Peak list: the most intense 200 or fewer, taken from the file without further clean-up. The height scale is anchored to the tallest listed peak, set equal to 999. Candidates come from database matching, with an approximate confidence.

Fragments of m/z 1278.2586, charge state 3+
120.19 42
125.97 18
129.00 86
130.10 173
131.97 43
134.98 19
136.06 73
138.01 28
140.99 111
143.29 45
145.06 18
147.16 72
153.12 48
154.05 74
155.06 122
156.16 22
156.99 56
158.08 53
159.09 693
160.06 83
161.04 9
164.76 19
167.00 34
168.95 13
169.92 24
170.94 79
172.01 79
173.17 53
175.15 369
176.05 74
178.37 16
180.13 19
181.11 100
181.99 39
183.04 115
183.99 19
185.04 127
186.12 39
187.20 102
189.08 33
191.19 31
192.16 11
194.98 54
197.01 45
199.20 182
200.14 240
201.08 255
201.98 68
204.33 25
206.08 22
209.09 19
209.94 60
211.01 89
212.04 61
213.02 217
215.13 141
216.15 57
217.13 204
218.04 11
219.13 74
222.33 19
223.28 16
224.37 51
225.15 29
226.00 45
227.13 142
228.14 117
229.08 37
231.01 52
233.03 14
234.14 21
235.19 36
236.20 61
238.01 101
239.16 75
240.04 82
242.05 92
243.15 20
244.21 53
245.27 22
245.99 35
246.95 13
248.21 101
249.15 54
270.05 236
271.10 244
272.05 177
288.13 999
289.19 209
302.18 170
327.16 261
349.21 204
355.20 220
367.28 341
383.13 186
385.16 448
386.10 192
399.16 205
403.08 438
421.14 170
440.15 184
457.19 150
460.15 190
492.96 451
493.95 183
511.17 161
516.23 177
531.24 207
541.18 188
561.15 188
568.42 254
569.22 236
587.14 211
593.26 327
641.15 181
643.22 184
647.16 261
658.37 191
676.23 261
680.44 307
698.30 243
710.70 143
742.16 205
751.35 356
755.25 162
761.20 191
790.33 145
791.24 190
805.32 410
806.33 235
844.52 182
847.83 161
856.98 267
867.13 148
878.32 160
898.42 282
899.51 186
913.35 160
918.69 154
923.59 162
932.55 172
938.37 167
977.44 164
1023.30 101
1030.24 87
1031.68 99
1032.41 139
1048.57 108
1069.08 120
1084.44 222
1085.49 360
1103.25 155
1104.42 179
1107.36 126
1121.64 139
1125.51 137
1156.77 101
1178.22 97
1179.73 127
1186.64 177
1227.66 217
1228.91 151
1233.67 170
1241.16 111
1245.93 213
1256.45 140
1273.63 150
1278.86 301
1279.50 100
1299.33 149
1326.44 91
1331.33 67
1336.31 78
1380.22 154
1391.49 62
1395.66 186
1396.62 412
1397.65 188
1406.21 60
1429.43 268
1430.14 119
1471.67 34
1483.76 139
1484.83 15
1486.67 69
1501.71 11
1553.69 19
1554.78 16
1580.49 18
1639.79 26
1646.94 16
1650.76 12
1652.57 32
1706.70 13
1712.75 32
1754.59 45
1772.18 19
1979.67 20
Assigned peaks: 175.15 y1 +R, 288.13 y2 +I, 680.44 y5 +NYD, 751.35 y6 +A, 898.42 y7 +F, 1084.44 y8 +W, 593.26 y9++ +T, 1395.66 y11 +PL, 1245.93 y22++, 1380.22 y25++ +PTA, 217.13 b2 +DT, 676.23 b6, 805.32 b7 +E, 977.44 b9 +AT, 156.99 y1-H2O, 587.14 b5-H2O, 189.08 a2, 385.16 b3-H2O or y3-H2O, 403.08 y3 or b3, 120.19 immonium F, 136.06 immonium Y, 159.09 immonium W, 806.33 b7 iso1, 899.51 y7 iso1
Peptide: DTWSDAEATPPTAPEPDGLEQAASPLTWFANYDIR
Reliability: 90%
Modifications: none | Elemental formula: C171H246N42O59 | Calculated mass: 3831.7540 Da | Explained intensity: 26% | Cleavages seen: 14 of 34 | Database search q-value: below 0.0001 | From protein: Acyl-CoA thioesterase (MSMEG_0580, A0QQ02) | Location: 110-144 | Organism: Mycolicibacterium smegmatis | Neutral mass: 3831.754 Da

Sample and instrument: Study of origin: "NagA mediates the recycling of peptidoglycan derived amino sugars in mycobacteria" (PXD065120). Sampled organism(s): Mycolicibacterium smegmatis. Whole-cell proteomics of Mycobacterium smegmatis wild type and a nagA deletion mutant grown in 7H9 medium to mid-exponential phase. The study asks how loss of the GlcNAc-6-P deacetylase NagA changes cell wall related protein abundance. Sample conditions: material: whole cells; medium: Middlebrook 7H9; time: mid-exponential phase (OD600 0.8); genotype: nagA deletion mutant. Digest: trypsin. The data come from Orbitrap Fusion. Fragment m/z values are accurate only to about 0.5.